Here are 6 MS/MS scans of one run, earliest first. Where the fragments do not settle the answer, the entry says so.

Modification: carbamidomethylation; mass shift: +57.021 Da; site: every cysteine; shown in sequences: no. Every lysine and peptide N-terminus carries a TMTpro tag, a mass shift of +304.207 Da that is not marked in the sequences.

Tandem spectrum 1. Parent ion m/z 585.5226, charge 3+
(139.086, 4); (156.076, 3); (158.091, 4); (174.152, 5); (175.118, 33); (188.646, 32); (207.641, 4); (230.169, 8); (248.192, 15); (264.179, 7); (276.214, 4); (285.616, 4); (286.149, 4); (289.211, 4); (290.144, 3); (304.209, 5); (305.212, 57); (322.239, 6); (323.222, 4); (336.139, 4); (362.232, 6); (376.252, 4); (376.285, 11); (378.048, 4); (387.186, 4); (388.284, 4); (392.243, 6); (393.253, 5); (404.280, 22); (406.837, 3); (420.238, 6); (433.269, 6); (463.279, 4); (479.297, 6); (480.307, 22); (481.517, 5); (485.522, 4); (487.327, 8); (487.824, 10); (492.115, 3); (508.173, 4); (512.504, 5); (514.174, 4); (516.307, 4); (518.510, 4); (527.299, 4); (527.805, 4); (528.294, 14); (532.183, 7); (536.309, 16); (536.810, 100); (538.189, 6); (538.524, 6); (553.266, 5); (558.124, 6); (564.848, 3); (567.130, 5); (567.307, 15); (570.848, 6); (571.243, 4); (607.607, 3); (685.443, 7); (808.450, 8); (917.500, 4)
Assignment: unassigned

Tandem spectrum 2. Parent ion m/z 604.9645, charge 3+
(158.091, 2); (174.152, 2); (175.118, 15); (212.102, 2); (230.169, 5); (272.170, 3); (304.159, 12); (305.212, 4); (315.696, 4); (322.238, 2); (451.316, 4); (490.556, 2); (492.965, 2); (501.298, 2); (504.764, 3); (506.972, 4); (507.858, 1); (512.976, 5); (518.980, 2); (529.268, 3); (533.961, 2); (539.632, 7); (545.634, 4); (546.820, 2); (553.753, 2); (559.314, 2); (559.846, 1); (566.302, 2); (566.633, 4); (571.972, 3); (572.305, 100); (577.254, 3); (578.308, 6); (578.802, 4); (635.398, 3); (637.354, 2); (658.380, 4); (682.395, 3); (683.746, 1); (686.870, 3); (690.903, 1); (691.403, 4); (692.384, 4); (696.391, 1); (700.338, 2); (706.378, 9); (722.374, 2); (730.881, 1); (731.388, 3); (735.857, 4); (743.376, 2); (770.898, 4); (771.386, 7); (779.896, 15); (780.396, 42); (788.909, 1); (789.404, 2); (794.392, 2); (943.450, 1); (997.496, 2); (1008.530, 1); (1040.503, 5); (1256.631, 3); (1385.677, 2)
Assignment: NAS[+79.9663]VPNLRGSEER
Probability: 85%
Other contenders: anything else, probability 15%
Peak assignments: {"572.305": "precursor-H3PO4³⁺", "175.118": "y1", "304.159": "y2", "706.378": "b11-H3PO4²⁺", "1040.503": "y9-NH3", "658.380": "b4-H3PO4", "770.898": "b12-H3PO4²⁺", "578.802": "y10²⁺", "305.212": "tag ion", "529.268": "y9²⁺", "577.254": "y5", "559.314": "b3-H3PO4", "212.102": "PN internal", "158.091": "y1-NH3", "943.450": "y8-NH3"}

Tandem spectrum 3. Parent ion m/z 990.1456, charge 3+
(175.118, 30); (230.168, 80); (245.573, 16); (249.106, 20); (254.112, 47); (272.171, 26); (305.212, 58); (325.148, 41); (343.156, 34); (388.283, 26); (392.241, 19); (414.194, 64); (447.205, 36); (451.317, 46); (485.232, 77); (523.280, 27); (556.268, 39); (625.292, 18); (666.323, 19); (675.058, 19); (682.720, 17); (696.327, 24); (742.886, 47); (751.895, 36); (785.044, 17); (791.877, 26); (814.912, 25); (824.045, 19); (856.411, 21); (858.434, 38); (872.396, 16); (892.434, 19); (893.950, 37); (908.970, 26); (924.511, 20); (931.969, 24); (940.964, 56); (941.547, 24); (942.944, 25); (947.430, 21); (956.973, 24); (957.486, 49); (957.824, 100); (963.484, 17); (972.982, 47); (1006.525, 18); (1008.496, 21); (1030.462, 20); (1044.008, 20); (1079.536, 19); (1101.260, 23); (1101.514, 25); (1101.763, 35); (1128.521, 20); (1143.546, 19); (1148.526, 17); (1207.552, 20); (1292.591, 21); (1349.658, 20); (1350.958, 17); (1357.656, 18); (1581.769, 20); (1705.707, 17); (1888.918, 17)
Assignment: no reliable match

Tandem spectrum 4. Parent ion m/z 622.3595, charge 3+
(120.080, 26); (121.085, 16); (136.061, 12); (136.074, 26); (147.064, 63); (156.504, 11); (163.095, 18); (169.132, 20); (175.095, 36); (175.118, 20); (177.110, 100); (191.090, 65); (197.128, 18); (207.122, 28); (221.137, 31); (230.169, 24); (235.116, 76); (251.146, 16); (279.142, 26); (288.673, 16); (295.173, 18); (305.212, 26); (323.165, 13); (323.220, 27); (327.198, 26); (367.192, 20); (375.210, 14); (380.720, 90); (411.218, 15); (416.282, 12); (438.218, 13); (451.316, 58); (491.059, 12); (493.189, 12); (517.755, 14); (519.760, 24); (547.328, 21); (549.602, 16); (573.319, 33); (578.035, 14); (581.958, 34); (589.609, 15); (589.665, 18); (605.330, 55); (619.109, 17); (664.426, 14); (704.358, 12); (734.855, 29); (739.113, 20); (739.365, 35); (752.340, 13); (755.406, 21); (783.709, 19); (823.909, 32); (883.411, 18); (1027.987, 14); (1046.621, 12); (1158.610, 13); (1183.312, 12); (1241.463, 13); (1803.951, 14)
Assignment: no reliable match

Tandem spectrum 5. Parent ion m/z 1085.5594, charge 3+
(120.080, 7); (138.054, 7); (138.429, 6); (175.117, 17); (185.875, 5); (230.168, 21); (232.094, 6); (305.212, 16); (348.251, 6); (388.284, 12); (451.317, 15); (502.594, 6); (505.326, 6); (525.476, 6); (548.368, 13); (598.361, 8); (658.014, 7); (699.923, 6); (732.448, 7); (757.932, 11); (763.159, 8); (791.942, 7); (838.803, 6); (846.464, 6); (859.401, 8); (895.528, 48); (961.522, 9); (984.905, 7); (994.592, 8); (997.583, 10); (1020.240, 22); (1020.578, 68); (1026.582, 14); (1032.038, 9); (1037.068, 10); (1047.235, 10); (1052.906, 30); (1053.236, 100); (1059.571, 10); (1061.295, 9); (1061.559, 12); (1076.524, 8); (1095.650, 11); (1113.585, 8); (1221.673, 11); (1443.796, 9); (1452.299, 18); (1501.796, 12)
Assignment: S[+79.9663]TSVLSKSDSQAS[+79.9663]LTVPLSPQVVR
Probability: 30%
Other contenders: STS[+79.9663]VLSKSDSQAS[+79.9663]LTVPLSPQVVR, probability 10%; STSVLSKSDS[+79.9663]QAS[+79.9663]LTVPLSPQVVR, probability 10%; ST[+79.9663]SVLSKSDSQAS[+79.9663]LTVPLSPQVVR, probability 10%; anything else, probability 40%
Peak assignments (best match): {"1053.236": "precursor-H3PO4³⁺ iso1", "895.528": "y8", "1052.906": "precursor-H3PO4³⁺", "175.117": "y1", "305.212": "tag ion", "1095.650": "y10", "598.361": "y5", "994.592": "y9", "791.942": "b10-H3PO4²⁺"}

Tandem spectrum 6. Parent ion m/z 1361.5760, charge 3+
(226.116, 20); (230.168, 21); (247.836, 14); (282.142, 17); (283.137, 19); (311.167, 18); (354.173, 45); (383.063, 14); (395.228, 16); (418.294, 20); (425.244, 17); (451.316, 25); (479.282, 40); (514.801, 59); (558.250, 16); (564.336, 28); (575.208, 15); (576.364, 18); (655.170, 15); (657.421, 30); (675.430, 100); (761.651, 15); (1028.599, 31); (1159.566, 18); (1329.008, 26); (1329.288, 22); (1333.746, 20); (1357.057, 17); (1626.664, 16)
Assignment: none found

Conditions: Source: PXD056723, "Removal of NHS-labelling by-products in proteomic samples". Species in the dataset: Homo sapiens and Bos taurus. Recorded for this sample: strain: Expi293; material: cell line tryptic peptides; treatment: pooled quench conditions; extract: phosphopeptide enriched (Zr IMAC); pooled channels: Tris, hydroxylamine, methylamine quench. Digestion was done with trypsin. Spectra were acquired by HCD fragmentation; the instrument was Orbitrap Ascend.